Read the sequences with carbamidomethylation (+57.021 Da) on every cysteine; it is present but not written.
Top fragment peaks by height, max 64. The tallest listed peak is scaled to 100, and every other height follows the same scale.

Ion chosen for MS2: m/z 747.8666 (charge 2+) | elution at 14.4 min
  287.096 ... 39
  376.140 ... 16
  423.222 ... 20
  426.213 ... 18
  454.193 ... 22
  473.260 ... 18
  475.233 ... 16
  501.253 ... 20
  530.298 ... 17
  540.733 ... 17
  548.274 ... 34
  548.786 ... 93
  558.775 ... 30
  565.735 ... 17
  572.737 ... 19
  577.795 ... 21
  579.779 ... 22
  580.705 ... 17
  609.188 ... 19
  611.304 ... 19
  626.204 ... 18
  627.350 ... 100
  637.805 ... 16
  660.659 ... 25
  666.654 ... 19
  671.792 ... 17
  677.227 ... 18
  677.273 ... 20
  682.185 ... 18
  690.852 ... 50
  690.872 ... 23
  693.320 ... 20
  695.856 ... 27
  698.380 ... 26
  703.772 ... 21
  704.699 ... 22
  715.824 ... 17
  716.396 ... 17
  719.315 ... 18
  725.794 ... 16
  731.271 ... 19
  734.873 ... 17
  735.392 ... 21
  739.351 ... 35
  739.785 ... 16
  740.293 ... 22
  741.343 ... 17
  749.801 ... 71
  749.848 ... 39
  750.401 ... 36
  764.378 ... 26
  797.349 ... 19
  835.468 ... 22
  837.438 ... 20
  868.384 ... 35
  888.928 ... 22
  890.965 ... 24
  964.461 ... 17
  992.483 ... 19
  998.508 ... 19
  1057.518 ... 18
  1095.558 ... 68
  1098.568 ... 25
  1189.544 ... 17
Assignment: DGNIPYHAPQQVR (firm, 99%)
Mods: none | Elemental formula: C65H99N21O20 | Error: -12.6 ppm | Explained intensity: 22% | Cleavages seen: 6 of 12 | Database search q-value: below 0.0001 | Specificity: one end was not made by the enzyme | Order not fixed by the main ion series: D1-N3, Y6-H7, Q10-R13
Assignments: 627.35 -> y5+ | 1095.56 -> y9+ | 287.10 -> b3+ | 739.35 -> p-NH3++ | 868.38 -> b8+ | 698.38 -> y6+ | 797.35 -> b7+ | 998.51 -> y8+ | 530.30 -> y4+

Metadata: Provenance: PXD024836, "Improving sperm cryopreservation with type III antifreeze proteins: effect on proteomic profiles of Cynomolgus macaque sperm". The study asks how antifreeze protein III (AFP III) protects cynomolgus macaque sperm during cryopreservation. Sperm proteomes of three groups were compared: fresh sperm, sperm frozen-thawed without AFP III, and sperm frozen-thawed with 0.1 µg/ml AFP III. Experimental condition: organism: Macaca fascicularis; material: sperm. For digestion, trypsin was used. Mass spectrometer used: timsTOF Pro.